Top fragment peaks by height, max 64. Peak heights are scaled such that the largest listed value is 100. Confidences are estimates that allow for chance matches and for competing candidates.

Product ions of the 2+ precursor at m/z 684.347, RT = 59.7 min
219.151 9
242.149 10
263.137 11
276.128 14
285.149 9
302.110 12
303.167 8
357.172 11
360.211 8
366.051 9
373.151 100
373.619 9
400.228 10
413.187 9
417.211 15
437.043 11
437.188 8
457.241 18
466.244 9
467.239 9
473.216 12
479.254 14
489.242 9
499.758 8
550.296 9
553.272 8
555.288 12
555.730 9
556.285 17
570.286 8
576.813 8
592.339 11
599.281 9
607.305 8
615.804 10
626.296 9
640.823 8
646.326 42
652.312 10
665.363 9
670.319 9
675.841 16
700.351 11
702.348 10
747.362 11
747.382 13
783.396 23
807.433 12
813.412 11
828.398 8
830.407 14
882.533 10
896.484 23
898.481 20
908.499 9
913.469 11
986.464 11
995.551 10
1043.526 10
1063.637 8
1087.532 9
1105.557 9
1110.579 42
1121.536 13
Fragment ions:
373.151 b3
1110.579 y10
783.396 y7
896.484 y8
675.841 parent-NH3^2+
555.288 y5
813.412 b7
995.551 y9
670.319 y6
466.244 internal HIQS
Proposed peptide: AWDVLLDHIQSA (99%)
Species: Homo sapiens
Neutral mass: 1366.679 Da
Peptide ends: one end was not made by the enzyme
Order not shown by the fragments: A1-W2, H8-A12

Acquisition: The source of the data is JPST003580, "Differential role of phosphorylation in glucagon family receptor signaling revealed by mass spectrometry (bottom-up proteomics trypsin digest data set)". Species: Homo sapiens. Recorded for this sample: strain: FreeStyle 293-F; material: cells; treatment: glucagon (1-29); dose: 1 µM; time: 10 min. The protein sample was treated with trypsin for digestion.